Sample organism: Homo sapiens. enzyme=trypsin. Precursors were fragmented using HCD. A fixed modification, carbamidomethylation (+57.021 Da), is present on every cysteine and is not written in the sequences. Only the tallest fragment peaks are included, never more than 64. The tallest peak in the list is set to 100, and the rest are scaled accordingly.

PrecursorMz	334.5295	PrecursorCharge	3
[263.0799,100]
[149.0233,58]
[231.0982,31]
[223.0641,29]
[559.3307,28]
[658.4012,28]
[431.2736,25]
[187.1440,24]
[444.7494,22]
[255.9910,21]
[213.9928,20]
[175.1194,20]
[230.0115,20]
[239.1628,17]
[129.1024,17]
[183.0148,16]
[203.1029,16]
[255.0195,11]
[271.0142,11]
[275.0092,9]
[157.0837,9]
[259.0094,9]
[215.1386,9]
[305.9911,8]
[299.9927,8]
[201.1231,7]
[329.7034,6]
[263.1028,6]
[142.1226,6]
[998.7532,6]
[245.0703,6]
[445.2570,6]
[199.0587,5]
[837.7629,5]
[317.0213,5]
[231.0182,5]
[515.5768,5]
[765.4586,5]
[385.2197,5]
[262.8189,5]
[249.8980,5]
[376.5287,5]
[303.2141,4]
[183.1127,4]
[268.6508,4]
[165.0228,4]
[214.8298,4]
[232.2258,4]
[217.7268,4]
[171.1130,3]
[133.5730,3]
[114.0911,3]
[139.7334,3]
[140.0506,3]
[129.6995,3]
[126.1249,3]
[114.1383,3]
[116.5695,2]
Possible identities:
  ITEVQQKR: 0.99
Calculated mass: 1000.5665 Da | Precursor mass error: +0.1 ppm | Cleavages seen: 7 of 7 | Protein: Exosome complex component RRP4 (EXOSC2, Q13868) | Location: 88-95 | Stretches of unproven order: none
Assignments:
559.33	y4
658.40	y5
431.27	y3
187.14	a2
444.75	y7(2+)
175.12	y1
215.14	b2
329.70	y5(2+)
385.22	y6-18(2+)
303.21	y2